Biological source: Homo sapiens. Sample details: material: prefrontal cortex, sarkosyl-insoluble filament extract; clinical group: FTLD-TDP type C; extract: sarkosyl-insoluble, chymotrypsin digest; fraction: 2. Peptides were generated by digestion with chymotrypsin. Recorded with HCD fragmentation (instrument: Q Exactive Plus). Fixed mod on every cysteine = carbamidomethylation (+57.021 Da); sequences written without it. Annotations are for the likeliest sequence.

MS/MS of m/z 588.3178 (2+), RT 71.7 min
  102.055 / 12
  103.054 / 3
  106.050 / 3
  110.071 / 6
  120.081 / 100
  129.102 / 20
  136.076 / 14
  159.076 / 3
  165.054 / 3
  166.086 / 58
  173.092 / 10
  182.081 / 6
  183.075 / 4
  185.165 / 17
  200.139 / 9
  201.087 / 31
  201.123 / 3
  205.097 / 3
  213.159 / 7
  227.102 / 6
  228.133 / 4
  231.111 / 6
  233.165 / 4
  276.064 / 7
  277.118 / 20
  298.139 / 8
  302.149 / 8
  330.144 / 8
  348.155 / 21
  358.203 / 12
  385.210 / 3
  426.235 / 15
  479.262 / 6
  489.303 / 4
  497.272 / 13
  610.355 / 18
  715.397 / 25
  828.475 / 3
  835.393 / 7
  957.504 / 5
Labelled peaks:
106.050 → y1
489.303 → y5
715.397 → y7
358.203 → y7^2
828.475 → y8
201.087 → b2
348.155 → b3
957.504 → b9
201.123 → y2-H2O
183.075 → b2-H2O
330.144 → b3-H2O
102.055 → a1
173.092 → a2
200.139 → int. AK
227.102 → int. PE
298.139 → int. PEA
426.235 → int. PEAK
497.272 → int. PEAKA
610.355 → int. PEAKAI
120.081 → immonium F
Proposed peptide: EAFLPEAKAIS
Match probability: 99%
Elemental formula: C54H86N12O17
Theoretical neutral mass: 1174.6234 Da
Share of listed intensity explained: 60%
Bond coverage: 6 of 10
Protein match: Sorting nexin-1 (SNX1, Q13596)